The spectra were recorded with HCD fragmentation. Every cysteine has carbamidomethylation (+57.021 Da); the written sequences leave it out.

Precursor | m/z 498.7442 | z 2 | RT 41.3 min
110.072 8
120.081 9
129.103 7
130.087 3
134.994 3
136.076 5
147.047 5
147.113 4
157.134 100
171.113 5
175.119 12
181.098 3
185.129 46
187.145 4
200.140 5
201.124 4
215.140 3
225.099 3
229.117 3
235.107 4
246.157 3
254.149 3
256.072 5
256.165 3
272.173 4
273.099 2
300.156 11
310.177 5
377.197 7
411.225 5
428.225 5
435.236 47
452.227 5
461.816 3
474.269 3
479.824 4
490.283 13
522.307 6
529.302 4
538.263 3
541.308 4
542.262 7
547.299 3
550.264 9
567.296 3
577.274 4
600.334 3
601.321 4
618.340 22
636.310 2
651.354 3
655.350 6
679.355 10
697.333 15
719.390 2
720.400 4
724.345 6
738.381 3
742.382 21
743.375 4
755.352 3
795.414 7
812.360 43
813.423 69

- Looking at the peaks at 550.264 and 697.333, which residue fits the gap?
  The distance between the peaks is 147.069, which fits the residue mass of phenylalanine (F), 147.068.

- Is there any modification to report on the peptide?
  Negative.

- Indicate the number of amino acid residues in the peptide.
  Peptide length = 8 residues.

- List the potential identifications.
  ALDFDPYR
Conf.: 98%

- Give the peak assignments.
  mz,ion
157.134,a2
435.236,y3
185.129,b2
812.360,y6
697.333,y5
175.119,y1
300.156,b3
550.264,y4
120.081,F immonium
136.076,Y immonium
201.124,internal LD-CO
229.117,internal LD

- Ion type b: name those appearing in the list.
  b2 and b3.

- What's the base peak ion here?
  It is a2 at m/z 157.134: the first 2 residues (AL), charge 1+, minus CO.

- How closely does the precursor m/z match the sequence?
  The calculated m/z comes out at 498.7429, for an error of +2.6 ppm.